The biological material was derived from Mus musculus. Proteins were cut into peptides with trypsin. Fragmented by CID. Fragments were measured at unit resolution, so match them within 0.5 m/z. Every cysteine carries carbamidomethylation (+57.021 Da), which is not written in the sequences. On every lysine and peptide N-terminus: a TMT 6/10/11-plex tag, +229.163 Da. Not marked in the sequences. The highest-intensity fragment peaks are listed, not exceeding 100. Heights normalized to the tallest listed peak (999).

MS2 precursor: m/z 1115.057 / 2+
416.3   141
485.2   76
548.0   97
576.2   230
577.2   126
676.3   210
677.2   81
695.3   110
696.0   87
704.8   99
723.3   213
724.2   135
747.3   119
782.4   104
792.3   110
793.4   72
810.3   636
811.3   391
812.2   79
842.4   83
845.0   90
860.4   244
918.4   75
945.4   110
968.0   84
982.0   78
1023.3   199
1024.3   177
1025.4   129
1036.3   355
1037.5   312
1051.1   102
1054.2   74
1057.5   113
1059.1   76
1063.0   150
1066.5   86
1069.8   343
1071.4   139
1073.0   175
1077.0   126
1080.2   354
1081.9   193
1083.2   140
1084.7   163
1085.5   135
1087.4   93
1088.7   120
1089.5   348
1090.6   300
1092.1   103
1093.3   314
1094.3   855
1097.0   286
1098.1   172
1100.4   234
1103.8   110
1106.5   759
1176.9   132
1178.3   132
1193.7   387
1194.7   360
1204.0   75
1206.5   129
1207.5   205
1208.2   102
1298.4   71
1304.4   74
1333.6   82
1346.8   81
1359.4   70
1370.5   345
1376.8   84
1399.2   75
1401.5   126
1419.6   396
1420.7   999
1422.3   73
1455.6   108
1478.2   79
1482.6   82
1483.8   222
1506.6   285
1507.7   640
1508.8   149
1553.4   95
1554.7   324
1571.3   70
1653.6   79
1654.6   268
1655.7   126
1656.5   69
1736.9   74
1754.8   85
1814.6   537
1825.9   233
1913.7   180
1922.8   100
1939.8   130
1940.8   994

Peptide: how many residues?
Peptide length = 18 residues.

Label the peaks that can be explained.
416.3: b2 | 576.2: b3 | 676.3: y6 | 677.2: y6 isotope | 695.3: a4 | 723.3: b4 | 747.3: y7 | 782.4: a5 | 792.3: b5-H2O | 793.4: b5-H2O isotope | 810.3: b5 | 811.3: b5 isotope | 842.4: y8-H2O | 860.4: y8 | 1023.3: y9 | 1036.3: b7 | 1093.3: b8 | 1193.7: y11 | 1194.7: y11 isotope | 1206.5: b9 | 1304.4: y12-H2O | 1401.5: y13-H2O | 1419.6: y13 | 1482.6: b11 | 1506.6: y14 | 1653.6: y15 | 1654.6: b13 | 1655.7: b13 isotope | 1939.8: b16

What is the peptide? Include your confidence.
SVCFSPEGLYLATVADDR, probability 0.99

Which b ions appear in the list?
b2, b3, b4, b5, b7, b8, b9, b11, b13 and b16.

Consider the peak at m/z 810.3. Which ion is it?
Peak m/z 810.3 -> b5: the first 5 residues (SVCFS), charge 1+.